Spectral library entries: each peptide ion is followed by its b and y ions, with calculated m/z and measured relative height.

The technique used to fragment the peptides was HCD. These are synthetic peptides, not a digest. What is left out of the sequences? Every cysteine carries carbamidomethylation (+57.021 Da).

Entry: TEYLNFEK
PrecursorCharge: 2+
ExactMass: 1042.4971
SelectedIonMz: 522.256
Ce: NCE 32
ms2:
- [147.113, 8, "y1+"]
- [231.098, 60, "b2+"]
- [276.155, 9, "y2+"]
- [394.161, 6, "b3+"]
- [407.211, 1, "y6++"]
- [423.224, 20, "y3+"]
- [537.267, 34, "y4+"]
- [650.351, 32, "y5+"]
- [813.414, 100, "y6+"]
- [942.457, 11, "y7+"]

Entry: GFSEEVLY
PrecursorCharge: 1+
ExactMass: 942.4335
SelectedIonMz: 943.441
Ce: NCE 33
ms2:
- [205.097, 64, "b2+"]
- [292.129, 62, "b3+"]
- [295.165, 66, "y2+"]
- [421.172, 52, "b4+"]
- [550.214, 100, "b5+"]
- [649.283, 62, "b6+"]
- [762.367, 24, "b7+"]

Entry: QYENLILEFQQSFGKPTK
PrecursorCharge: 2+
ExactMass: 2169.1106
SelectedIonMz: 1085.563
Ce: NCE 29
ms2:
- [147.113, 5, "y1+"]
- [292.129, 12, "b2+"]
- [345.213, 74, "y3+"]
- [421.172, 11, "b3+"]
- [473.308, 7, "y4+"]
- [530.330, 21, "y5+"]
- [535.215, 14, "b4+"]
- [648.299, 25, "b5+"]
- [677.398, 8, "y6+"]
- [761.383, 23, "b6+"]
- [764.430, 18, "y7+"]
- [874.467, 10, "b7+"]
- [875.480, 15, "y15++"]
- [892.489, 14, "y8+"]
- [940.002, 9, "y16++"]
- [1020.547, 21, "y9+"]
- [1021.533, 18, "y17++"]
- [1150.578, 7, "b9+"]
- [1167.616, 47, "y10+"]
- [1278.636, 8, "b10+"]
- [1296.658, 64, "y11+"]
- [1409.742, 100, "y12+"]
- [1522.826, 42, "y13+"]
- [1635.911, 9, "y14+"]
- [1749.953, 10, "y15+"]

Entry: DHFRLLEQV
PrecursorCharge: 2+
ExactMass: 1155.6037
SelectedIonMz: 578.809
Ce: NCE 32
ms2:
- [118.086, 21, "y1+"]
- [246.145, 15, "y2+"]
- [253.093, 100, "b2+"]
- [278.635, 11, "b4++"]
- [335.177, 18, "b5++"]
- [391.719, 19, "b6++"]
- [400.162, 12, "b3+"]
- [456.240, 54, "b7++"]
- [520.270, 41, "b8++"]
- [521.296, 8, "y8++"]
- [556.263, 22, "b4+"]
- [669.347, 18, "b5+"]
- [757.457, 18, "y6+"]
- [782.431, 40, "b6+"]
- [904.525, 67, "y7+"]
- [911.473, 97, "b7+"]
- [1039.532, 22, "b8+"]

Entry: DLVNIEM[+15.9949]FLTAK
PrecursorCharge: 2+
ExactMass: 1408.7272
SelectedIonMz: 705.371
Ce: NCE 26
ms2:
- [147.113, 6, "y1+"]
- [218.150, 11, "y2+"]
- [229.118, 94, "b2+"]
- [319.198, 28, "y3+"]
- [328.187, 30, "b3+"]
- [432.282, 8, "y4+"]
- [442.230, 24, "b4+"]
- [484.760, 3, "y8++"]
- [541.781, 10, "y9++"]
- [555.314, 13, "b5+"]
- [579.350, 8, "y5+"]
- [591.315, 31, "y10++"]
- [684.356, 2, "b6+"]
- [726.385, 16, "y6+"]
- [831.392, 1, "b7+"]
- [855.428, 77, "y7+"]
- [968.512, 34, "y8+"]
- [978.460, 4, "b8+"]
- [1082.555, 100, "y9+"]
- [1091.544, 4, "b9+"]
- [1181.623, 17, "y10+"]
- [1192.592, 6, "b10+"]

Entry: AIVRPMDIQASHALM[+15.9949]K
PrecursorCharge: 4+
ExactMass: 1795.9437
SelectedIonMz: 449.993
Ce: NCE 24
ms2:
- [147.113, 1, "y1+"]
- [185.128, 8, "b2+"]
- [308.168, 1, "y5++"]
- [351.684, 1, "y6++"]
- [387.202, 2, "y7++"]
- [451.232, 2, "y8++"]
- [478.269, 2, "y4+"]
- [505.259, 5, "y13+++"]
- [507.774, 4, "y9++"]
- [538.281, 100, "y14+++"]
- [565.287, 1, "y10++"]
- [575.976, 9, "y15+++"]
- [615.328, 2, "y5+"]
- [660.348, 2, "b12++"]
- [679.334, 2, "y12++"]
- [702.360, 3, "y6+"]
- [773.397, 3, "y7+"]
- [783.418, 2, "b7+"]

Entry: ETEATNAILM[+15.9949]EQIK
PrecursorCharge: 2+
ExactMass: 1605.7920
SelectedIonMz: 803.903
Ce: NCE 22
ms2:
- [147.113, 18, "y1+"]
- [231.098, 3, "b2+"]
- [260.197, 11, "y2+"]
- [360.140, 15, "b3+"]
- [388.255, 9, "y3+"]
- [431.177, 17, "b4+"]
- [517.298, 22, "y4+"]
- [532.225, 9, "b5+"]
- [588.818, 4, "y10++"]
- [624.337, 3, "y11++"]
- [646.268, 4, "b6+"]
- [664.333, 38, "y5+"]
- [688.858, 16, "y12++"]
- [717.305, 16, "b7+"]
- [777.417, 100, "y6+"]
- [830.389, 18, "b8+"]
- [890.502, 63, "y7+"]
- [943.473, 11, "b9+"]
- [961.539, 42, "y8+"]
- [1075.582, 48, "y9+"]
- [1090.509, 4, "b10+"]
- [1176.629, 42, "y10+"]
- [1247.666, 17, "y11+"]
- [1460.694, 8, "b13+"]

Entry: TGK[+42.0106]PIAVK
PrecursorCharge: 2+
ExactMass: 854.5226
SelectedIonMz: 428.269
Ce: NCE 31
ms2:
- [147.113, 14, "y1+"]
- [159.076, 9, "b2+"]
- [246.181, 9, "y2+"]
- [264.181, 2, "y5++"]
- [317.218, 22, "y3+"]
- [329.182, 33, "b3+"]
- [349.234, 10, "y6++"]
- [377.745, 2, "y7++"]
- [426.235, 1, "b4+"]
- [430.302, 5, "y4+"]
- [527.355, 100, "y5+"]
- [539.319, 2, "b5+"]
- [610.356, 3, "b6+"]
- [697.461, 12, "y6+"]
- [754.482, 16, "y7+"]

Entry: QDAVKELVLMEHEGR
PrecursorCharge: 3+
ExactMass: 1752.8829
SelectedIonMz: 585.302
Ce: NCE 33
ms2:
- [175.119, 24, "y1+"]
- [232.140, 24, "y2+"]
- [244.093, 12, "b2+"]
- [249.625, 30, "y4++"]
- [314.146, 8, "y5++"]
- [315.130, 19, "b3+"]
- [361.183, 25, "y3+"]
- [379.666, 23, "y6++"]
- [414.198, 6, "b4+"]
- [436.208, 23, "y7++"]
- [485.742, 11, "y8++"]
- [498.242, 66, "y4+"]
- [542.293, 7, "b5+"]
- [606.806, 12, "y10++"]
- [627.284, 66, "y5+"]
- [670.853, 30, "y11++"]
- [720.387, 4, "y12++"]
- [755.906, 12, "y13++"]
- [758.325, 100, "y6+"]
- [784.420, 10, "b7+"]
- [813.419, 10, "y14++"]
- [871.409, 71, "y7+"]
- [883.488, 8, "b8+"]
- [970.477, 24, "y8+"]
- [996.572, 3, "b9+"]
- [1083.562, 9, "y9+"]
- [1212.604, 10, "y10+"]

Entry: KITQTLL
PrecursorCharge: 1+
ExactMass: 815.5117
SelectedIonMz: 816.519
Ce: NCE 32
ms2:
- [242.186, 16, "b2+"]
- [343.234, 40, "b3+"]
- [346.234, 23, "y3+"]
- [471.293, 41, "b4+"]
- [572.340, 44, "b5+"]
- [575.340, 13, "y5+"]
- [685.424, 100, "b6+"]

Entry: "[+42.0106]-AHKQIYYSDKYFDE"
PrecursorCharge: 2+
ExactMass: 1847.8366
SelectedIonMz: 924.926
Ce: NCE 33
ms2:
- [148.060, 4, "y1+"]
- [251.114, 100, "b2+"]
- [263.087, 14, "y2+"]
- [379.209, 55, "b3+"]
- [410.156, 7, "y3+"]
- [473.743, 1, "b7++"]
- [507.267, 70, "b4+"]
- [573.219, 4, "y4+"]
- [574.772, 5, "b9++"]
- [620.352, 38, "b5+"]
- [638.820, 9, "b10++"]
- [701.314, 13, "y5+"]
- [720.351, 13, "b11++"]
- [783.415, 22, "b6+"]
- [793.886, 3, "b12++"]
- [816.341, 4, "y6+"]
- [851.399, 4, "b13++"]
- [868.402, 1, "y13++"]
- [903.373, 8, "y7+"]
- [946.478, 13, "b7+"]
- [1033.510, 7, "b8+"]
- [1066.436, 5, "y8+"]
- [1148.537, 9, "b9+"]
- [1229.500, 6, "y9+"]
- [1276.632, 3, "b10+"]
- [1342.584, 2, "y10+"]
- [1470.642, 2, "y11+"]
- [1598.737, 1, "y12+"]

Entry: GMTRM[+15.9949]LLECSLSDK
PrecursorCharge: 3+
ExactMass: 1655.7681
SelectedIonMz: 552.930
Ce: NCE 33
ms2:
- [147.113, 41, "y1+"]
- [189.069, 8, "b2+"]
- [262.140, 20, "y2+"]
- [290.117, 2, "b3+"]
- [297.130, 6, "b5++"]
- [349.172, 60, "y3+"]
- [353.672, 19, "b6++"]
- [355.163, 9, "y6++"]
- [410.214, 4, "b7++"]
- [419.684, 2, "y7++"]
- [446.218, 7, "b4+"]
- [462.256, 25, "y4+"]
- [474.736, 2, "b8++"]
- [476.226, 2, "y8++"]
- [549.288, 60, "y5+"]
- [593.253, 24, "b5+"]
- [684.336, 4, "y11++"]
- [706.337, 85, "b6+"]
- [709.319, 79, "y6+"]
- [734.860, 35, "y12++"]
- [800.381, 2, "y13++"]
- [819.422, 31, "b7+"]
- [838.361, 100, "y7+"]
- [948.464, 14, "b8+"]
- [951.445, 17, "y8+"]
- [1064.529, 2, "y9+"]

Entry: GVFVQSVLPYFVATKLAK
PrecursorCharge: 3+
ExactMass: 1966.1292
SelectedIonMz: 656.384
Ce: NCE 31
ms2:
- [147.113, 6, "y1+"]
- [157.097, 15, "b2+"]
- [218.150, 7, "y2+"]
- [304.166, 73, "b3+"]
- [316.211, 2, "y6++"]
- [331.234, 5, "y3+"]
- [365.745, 1, "y7++"]
- [403.234, 10, "b4+"]
- [439.279, 1, "y8++"]
- [459.329, 4, "y4+"]
- [560.377, 6, "y5+"]
- [569.337, 72, "y10++"]
- [625.879, 26, "y11++"]
- [631.414, 21, "y6+"]
- [675.413, 5, "y12++"]
- [718.929, 20, "y13++"]
- [730.482, 18, "y7+"]
- [782.958, 18, "y14++"]
- [832.493, 9, "y15++"]
- [877.551, 20, "y8+"]
- [906.027, 3, "y16++"]
- [1040.614, 8, "y9+"]
- [1137.667, 100, "y10+"]
- [1250.751, 20, "y11+"]
- [1349.819, 4, "y12+"]
- [1436.851, 5, "y13+"]